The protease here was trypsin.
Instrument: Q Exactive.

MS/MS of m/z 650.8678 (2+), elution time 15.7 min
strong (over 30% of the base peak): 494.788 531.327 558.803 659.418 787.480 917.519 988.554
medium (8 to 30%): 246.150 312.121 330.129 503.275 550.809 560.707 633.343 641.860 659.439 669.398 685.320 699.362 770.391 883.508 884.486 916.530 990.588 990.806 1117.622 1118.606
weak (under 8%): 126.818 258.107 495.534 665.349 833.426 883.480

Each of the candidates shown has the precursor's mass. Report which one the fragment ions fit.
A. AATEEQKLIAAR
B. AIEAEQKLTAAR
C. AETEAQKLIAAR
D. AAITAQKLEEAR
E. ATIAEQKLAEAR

Option B: AIEAEQKLTAAR. Matches among the b and y ions: 0 for A, 7 for B, 0 for C, 0 for D and 0 for E.

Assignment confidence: very high
Peak identities:
531.327,y5
659.418,y6
787.480,y7
916.530,y8
558.803,y10²⁺
770.391,b7
883.480,b8
641.860,parent-H2O²⁺
258.107,int EQ
312.121,int EAE-H2O
330.129,int EAE